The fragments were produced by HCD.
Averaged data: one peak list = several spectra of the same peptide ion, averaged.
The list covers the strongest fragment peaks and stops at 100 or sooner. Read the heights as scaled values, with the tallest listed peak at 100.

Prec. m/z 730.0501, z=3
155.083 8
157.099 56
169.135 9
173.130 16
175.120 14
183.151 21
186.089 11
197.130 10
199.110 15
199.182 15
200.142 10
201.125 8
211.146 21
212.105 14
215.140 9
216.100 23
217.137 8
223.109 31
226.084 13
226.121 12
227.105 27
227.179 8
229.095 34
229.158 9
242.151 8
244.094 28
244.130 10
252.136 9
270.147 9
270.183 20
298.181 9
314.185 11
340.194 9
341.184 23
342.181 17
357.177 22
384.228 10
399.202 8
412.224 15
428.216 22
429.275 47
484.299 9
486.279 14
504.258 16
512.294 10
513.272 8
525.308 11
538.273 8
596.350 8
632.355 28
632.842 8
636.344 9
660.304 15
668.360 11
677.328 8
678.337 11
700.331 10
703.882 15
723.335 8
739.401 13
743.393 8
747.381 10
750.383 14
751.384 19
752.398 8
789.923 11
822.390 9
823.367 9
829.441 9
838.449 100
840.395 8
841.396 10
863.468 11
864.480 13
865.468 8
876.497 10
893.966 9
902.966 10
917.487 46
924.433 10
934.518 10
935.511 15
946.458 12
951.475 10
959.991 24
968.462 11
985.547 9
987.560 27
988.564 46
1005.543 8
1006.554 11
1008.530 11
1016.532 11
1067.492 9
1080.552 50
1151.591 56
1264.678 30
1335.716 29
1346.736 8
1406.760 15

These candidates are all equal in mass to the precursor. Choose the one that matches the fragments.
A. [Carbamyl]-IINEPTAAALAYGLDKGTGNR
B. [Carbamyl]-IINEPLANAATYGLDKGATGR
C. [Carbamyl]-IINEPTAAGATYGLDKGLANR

The peptide is [Carbamyl]-IINEPTAAALAYGLDKGTGNR (A). Match counts for b and y ions: 23 for A, 12 for B and 15 for C.

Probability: 0.99
Annotated peaks: 175.120 y1+, 504.258 y5+, 632.355 y6+, 747.381 y7+, 917.487 y9+, 1080.552 y10+, 1151.591 y11+, 1264.678 y12+, 632.842 y12++, 1335.716 y13+, 668.360 y13++, 1406.760 y14+, 703.882 y14++, 739.401 y15++, 789.923 y16++, 838.449 y17++, 902.966 y18++, 959.991 y19++, 1016.532 y20++, 157.099 b1+, 270.183 b2+, 384.228 b3+, 513.272 b4+, 829.441 y17-H2O++, 893.966 y18-H2O++, 951.475 y19-NH3++, 216.100 GTG internal, 226.121 TAA-H2O internal, 244.130 TAA internal, 252.136 PTA-H2O internal, 270.147 PTA internal, 341.184 PTAA internal, 357.177 INE internal, 412.224 PTAAA internal, 525.308 PTAAAL internal